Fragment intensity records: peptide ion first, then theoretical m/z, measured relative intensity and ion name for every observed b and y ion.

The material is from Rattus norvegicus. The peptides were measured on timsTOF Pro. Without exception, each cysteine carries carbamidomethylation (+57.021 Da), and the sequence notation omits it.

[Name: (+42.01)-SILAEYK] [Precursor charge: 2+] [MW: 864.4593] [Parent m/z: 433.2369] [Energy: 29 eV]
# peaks
> 736.4240:28.0 y6
> 719.3610:45.5 b6
> 623.3399:100.0 y5
> 510.2558:92.4 y4
> 439.2187:29.5 y3
> 356.2180:29.5 b3
> 310.1761:75.8 y2

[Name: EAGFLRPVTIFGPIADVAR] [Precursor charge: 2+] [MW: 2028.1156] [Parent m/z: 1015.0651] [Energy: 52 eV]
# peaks
> 1355.7682:33.3 y13
> 1159.6470:13.9 y11
> 1084.6150:27.1 b10
> 1058.5994:39.6 y10
> 870.4832:14.6 b8
> 798.4468:53.5 y8
> 771.4148:38.9 b7
> 741.4254:56.9 y7
> 674.3621:61.1 b6
> 345.2245:100.0 y3

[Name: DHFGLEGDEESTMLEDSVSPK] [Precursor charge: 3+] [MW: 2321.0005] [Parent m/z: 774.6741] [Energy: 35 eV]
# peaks
> 1451.6570:41.0 y13
> 1448.5635:44.3 b13
> 1317.5229:91.0 b12
> 1216.4753:54.9 b11
> 1193.5718:35.3 y11
> 1129.4432:22.1 b10
> 1106.5398:53.3 y10
> 1005.4921:53.3 y9
> 1000.4007:49.2 b9
> 946.8782:51.7 b17 2+
> 903.3622:75.4 b16 2+
> 874.4517:49.2 y8
> 871.3581:61.5 b8
> 761.3676:63.9 y7
> 756.3311:48.4 b7
> 699.3097:93.5 b6
> 659.2651:79.5 b12 2+
> 632.3250:63.1 y6
> 608.7413:86.9 b11 2+
> 570.2671:32.8 b5
> 553.7736:58.2 y10 2+
> 517.2980:42.6 y5
> 503.2497:68.0 y9 2+
> 500.7040:100.0 b9 2+
> 457.1830:72.1 b4
> 400.1616:34.4 b3
> 350.1585:56.5 b6 2+
> 331.1976:21.3 y3
> 244.1656:82.8 y2

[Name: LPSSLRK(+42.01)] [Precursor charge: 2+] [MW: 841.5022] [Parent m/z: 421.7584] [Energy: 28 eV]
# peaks
> 729.4254:14.1 y6
> 632.3726:100.0 y5
> 545.3406:22.0 y4
> 458.3085:32.6 y3
> 345.2245:18.2 y2

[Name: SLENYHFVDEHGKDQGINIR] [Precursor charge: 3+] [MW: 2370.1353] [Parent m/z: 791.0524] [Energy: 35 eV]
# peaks
> 1105.4949:12.7 b9
> 1086.0168:39.3 y18 2+
> 1021.4955:28.0 y17 2+
> 1000.5534:9.6 y9
> 990.4680:22.7 b8
> 985.4556:8.7 b17 2+
> 964.4741:36.3 y16 2+
> 882.9424:24.0 y15 2+
> 836.3735:36.3 b14 2+
> 815.4370:53.3 y7
> 814.4130:28.0 y14 2+
> 778.8600:40.6 b13 2+
> 740.8788:28.8 y13 2+
> 700.4100:40.6 y6
> 633.8311:100.0 y11 2+
> 569.3098:55.0 y10 2+

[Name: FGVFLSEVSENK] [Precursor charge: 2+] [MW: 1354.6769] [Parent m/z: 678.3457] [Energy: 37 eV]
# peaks
> 1209.5786:65.0 b11
> 1208.6157:32.0 y11
> 1052.5259:50.5 y9
> 905.4575:55.3 y8
> 792.3734:100.0 y7
> 705.3414:24.3 y6
> 564.3181:56.3 b5
> 477.2303:52.4 y4
> 451.2340:82.5 b4
> 304.1656:47.6 b3

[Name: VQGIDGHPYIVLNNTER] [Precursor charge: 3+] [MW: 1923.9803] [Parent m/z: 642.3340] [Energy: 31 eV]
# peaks
> 1218.6477:9.0 y10
> 913.4632:70.4 y16 2+
> 849.4339:100.0 y15 2+
> 845.4476:45.5 y7
> 820.9232:68.9 y14 2+
> 764.3812:62.7 y13 2+
> 746.3792:32.4 y6
> 707.3471:17.2 b7
> 633.2951:42.7 y5
> 519.2521:41.4 y4
> 513.2667:43.5 b5
> 484.2352:57.9 b9 2+
> 398.2398:27.6 b4
> 228.1343:42.7 b2

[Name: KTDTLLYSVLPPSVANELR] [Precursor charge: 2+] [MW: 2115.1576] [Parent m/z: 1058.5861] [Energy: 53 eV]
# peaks
> 1281.7162:69.3 y12
> 1194.6841:45.3 y11
> 1134.6405:42.7 b10
> 1095.6157:46.7 y10
> 1021.5565:54.7 b9
> 982.5316:78.7 y9
> 885.4789:93.3 y8
> 835.4560:30.7 b7
> 672.3926:92.0 b6
> 559.3086:100.0 b5
> 446.2245:80.0 b4